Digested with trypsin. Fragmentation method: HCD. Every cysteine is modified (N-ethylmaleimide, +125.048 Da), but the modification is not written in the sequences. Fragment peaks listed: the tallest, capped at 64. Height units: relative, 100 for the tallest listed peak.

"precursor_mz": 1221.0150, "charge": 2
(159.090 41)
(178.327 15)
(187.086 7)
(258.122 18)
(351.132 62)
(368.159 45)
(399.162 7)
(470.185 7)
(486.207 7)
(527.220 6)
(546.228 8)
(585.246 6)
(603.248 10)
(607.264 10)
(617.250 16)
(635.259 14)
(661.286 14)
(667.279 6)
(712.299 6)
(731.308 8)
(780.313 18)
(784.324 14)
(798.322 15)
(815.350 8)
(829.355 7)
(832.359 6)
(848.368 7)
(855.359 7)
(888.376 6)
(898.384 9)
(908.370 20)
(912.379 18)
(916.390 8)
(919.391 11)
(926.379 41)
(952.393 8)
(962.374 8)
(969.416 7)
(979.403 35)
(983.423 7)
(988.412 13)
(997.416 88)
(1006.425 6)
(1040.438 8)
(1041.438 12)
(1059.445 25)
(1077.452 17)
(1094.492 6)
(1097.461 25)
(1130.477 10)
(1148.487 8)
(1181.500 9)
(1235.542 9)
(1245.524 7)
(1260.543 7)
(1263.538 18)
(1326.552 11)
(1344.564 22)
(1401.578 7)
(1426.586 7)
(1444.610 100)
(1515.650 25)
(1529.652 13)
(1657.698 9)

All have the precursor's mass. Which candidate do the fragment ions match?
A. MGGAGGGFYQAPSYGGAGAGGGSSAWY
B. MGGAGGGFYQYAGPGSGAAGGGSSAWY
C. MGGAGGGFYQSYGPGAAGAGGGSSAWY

Answer: A
Matches (b and y ions) = 18 for A, 9 for B and 11 for C.

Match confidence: 99%
Fragment assignments:
159.090 → Imm-W
258.122 → int(AW)
368.159 → y2
470.185 → b7-18
607.264 → a8
617.250 → b8-18
635.259 → b8
780.313 → b9-18
784.324 → y8
798.322 → b9
855.359 → y9
898.384 → a10
908.370 → b10-18
912.379 → y10
926.379 → b10
969.416 → a11
979.403 → b11-18
983.423 → y11
997.416 → b11
1040.438 → y12
1077.452 → b12-17
1097.461 → y13
1181.500 → b13
1326.552 → b14-18
1344.564 → b14
1401.578 → b15
1426.586 → y16-18
1444.610 → y16
1515.650 → y17
1529.652 → b17
1657.698 → b19